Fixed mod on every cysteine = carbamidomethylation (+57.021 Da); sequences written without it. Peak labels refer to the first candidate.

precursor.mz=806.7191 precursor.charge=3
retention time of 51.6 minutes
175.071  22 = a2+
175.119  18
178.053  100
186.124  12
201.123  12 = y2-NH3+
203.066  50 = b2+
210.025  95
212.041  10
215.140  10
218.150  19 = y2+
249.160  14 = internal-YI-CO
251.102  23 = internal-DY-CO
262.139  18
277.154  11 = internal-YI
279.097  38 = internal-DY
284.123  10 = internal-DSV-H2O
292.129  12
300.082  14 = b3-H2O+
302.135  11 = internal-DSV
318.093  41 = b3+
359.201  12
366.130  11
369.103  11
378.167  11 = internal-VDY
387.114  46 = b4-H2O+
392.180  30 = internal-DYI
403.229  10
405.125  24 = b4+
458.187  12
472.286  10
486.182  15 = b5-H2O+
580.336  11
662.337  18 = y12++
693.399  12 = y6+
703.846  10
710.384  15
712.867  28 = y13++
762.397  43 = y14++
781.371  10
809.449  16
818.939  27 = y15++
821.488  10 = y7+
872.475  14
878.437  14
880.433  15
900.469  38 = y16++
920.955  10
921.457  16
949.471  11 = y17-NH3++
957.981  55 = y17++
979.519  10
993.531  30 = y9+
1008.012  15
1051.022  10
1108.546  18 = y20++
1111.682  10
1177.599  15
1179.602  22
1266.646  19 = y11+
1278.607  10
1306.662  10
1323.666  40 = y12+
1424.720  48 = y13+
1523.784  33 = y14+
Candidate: SDDSVDYIVTGSWGDKAFKEAK
Match confidence: 0.99
Modifications: none
Formula: C107H160N26O38
Matched intensity: 59%
Bond coverage: 14 of 21
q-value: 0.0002
Precursor neutral mass: 2417.135 Da
Order not shown by the fragments: S1-D2, S12-W13, G14-D15, A17-E20, A21-K22

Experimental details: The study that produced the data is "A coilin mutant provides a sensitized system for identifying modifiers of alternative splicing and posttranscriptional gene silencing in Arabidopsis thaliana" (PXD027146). Sample: Arabidopsis thaliana. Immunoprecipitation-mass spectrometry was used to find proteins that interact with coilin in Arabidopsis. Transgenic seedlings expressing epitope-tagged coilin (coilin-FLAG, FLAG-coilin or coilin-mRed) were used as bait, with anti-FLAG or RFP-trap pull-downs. Recorded for this sample: strain: Col-0; material: seedlings; time: 2 weeks old. The peptides result from digestion with trypsin. Note that the data were acquired on Q Exactive with HCD fragmentation.